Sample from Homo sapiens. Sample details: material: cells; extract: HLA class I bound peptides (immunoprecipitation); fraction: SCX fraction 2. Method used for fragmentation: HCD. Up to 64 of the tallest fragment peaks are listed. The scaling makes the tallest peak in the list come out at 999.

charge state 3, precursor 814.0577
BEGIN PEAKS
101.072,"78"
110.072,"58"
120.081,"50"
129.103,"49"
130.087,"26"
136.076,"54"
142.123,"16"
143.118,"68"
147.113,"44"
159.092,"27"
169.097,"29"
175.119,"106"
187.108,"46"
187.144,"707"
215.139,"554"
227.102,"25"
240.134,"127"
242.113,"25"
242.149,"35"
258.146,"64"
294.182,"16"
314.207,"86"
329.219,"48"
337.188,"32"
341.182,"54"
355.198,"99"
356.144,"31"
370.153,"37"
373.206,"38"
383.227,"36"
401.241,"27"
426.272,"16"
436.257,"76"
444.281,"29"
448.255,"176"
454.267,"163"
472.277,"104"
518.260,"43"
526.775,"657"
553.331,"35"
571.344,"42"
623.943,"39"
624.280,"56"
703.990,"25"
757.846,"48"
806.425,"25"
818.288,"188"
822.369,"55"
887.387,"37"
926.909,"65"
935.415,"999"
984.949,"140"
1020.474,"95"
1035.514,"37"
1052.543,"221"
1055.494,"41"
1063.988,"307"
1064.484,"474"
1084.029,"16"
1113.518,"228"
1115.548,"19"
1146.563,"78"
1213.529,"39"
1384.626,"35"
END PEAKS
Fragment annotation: 175.119 (y1+ +R), 1052.543 (y8+), 526.775 (y8++), 757.846 (y12++), 822.369 (y13++ +E), 935.415 (y15++ +PE), 984.949 (y16++ +V), 1020.474 (y17++ +A), 1063.988 (y18++ +S), 1113.518 (y19++ +V), 215.139 (b2+ +TL), 314.207 (b3+ +V), 401.241 (b4+ +S), 472.277 (b5+ +A), 571.344 (b6+ +V), 1035.514 (y8-NH3+), 518.260 (y8-NH3++), 926.909 (y15-NH3++), 383.227 (b4-H2O+), 454.267 (b5-H2O+), 553.331 (b6-H2O+), 187.144 (a2+), 444.281 (a5+), 169.097 (internal-VS-H2O), 187.108 (internal-VS), 227.102 (internal-PE), 240.134 (internal-VSA-H2O), 258.146 (internal-VSA), 355.198 (internal-SAVP), 356.144 (internal-PEE), 110.072 (immonium H), 1064.484 (y18++ M+1)
Plausible peptides:
#1 TLVSAVPEESEMDPHVRDC[Carbamidomethyl]IR (0.90)
Modifications: carbamidomethylation on C19
Chemical formula: C101H166N30O36S2
Precursor mass error: -0.4 ppm
Intensity explained: 79%
Protein: Dedicator of cytokinesis protein 7 (DOCK7, Q96N67)
Residues: 98-118
Organism: Homo sapiens
Observed mass: 2439.151 Da